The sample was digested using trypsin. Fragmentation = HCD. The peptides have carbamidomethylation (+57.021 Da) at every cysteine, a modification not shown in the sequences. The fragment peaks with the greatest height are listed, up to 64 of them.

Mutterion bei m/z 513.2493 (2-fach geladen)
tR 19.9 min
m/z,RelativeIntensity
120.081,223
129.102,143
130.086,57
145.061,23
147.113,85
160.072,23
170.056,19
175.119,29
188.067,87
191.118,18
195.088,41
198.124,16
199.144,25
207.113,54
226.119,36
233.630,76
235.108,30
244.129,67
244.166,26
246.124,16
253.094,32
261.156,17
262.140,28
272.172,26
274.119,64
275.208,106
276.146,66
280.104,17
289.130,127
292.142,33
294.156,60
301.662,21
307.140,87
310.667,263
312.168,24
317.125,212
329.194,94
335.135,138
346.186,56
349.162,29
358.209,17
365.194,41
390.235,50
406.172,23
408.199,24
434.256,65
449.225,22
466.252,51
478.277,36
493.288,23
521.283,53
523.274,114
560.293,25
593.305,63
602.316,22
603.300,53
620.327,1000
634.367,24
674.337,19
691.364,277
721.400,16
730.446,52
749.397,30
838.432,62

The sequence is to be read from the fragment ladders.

Taking the precursor at m/z 513.2493 with its charge of 2+, we get a neutral mass of 1024.484 Da.

From the C-terminus, the y series, with water plus one proton (19.018) as its origin:
y1 175.119: +156.101 = R
y2 272.172: +97.053 = P
y3 329.194: +57.022 = G
y4 466.252: +137.058 = H
y5 523.274: +57.022 = G
y6 620.327: +97.053 = P
y7 691.364: +71.037 = A
y8 838.432: +147.068 = F
Gap between the last y ion and the whole peptide (MH+): 187.06 = an unread stretch

b series, N-terminal residue first, counted from a proton (1.007):
b ion 188.067: +187.060 = an unread stretch
b ion 335.135: +147.068 = F
b ion 406.172: +71.037 = A

Putting the steps together: <187.060>FAPGHGPR. This is not a full sequence.

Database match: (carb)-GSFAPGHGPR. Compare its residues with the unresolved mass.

(carb)-GS accounts for the 187.060 gap (calc. 187.059).
Total: 1024.484 Da calculated, 1024.484 Da from the precursor.

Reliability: 99%
Explained peaks: 120.08 = imm(F), 160.07 = a2, 170.06 = b2-H2O, 175.12 = y1, 188.07 = b2, 195.09 = internal GH, 207.11 = internal SF-CO, 226.12 = internal APG, 235.11 = internal SF, 262.14 = y5²⁺, 272.17 = y2, 292.14 = internal PGH, 307.14 = a3, 310.67 = y6²⁺, 312.17 = y3-NH3, 317.13 = b3-H2O, 329.19 = y3, 335.14 = b3, 346.19 = y7²⁺, 349.16 = internal PGHG, 406.17 = b4, 449.23 = y4-NH3, 466.25 = y4, 523.27 = y5, 603.30 = y6-NH3, 620.33 = y6, 674.34 = y7-NH3, 691.36 = y7, 838.43 = y8